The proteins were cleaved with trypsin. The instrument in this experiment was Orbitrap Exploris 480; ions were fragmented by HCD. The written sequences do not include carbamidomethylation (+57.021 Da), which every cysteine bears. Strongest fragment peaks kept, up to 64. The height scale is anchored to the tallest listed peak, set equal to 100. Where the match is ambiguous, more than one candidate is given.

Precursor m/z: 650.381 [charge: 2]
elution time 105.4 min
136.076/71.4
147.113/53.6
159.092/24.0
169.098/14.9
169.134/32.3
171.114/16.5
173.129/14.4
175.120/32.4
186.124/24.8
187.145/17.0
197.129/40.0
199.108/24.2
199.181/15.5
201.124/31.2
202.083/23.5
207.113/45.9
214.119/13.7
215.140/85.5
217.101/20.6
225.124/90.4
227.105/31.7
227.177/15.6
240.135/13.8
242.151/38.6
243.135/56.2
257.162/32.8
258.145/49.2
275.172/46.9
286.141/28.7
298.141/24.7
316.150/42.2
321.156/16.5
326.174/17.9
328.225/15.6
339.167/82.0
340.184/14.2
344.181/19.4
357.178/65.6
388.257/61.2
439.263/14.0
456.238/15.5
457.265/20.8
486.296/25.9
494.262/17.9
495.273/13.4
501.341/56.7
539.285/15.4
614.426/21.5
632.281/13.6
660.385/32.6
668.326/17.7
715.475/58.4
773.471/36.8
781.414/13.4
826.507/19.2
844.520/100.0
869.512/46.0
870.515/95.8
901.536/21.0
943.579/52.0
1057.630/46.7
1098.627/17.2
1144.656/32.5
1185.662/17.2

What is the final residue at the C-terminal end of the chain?
The residue is lysine (K).

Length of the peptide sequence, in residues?
A total of 11 residues.

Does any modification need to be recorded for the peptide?
Yes. The peptide carries the following: acetylation on the N-terminus.

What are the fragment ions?
y(1) at 147.113, y(2) at 275.172, y(3) at 388.257, y(4) at 501.341, y(5) at 614.426, y(6) at 715.475, y(7) at 844.520, y(8) at 943.579, y(9) at 1057.630, y(10) at 1144.656, b(2) at 243.135, b(3) at 357.178, y(2)-18 at 257.162, y(2)-17 at 258.145, y(7)-18 at 826.507, b(2)-18 at 225.124, b(3)-18 at 339.167, b(6)-18 at 668.326, b(7)-18 at 781.414, a(2) at 215.140, int(NV-28) at 186.124, int(IL-28) at 199.181, int(SN) at 202.083, int(NV) at 214.119, int(IL) at 227.177, int(LQ) at 242.151, int(ETI-18) at 326.174, int(TIL) at 328.225, int(ETI) at 344.181, int(ETIL) at 457.265

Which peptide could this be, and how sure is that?
[+42.0106]-LSNVETILLQK, probable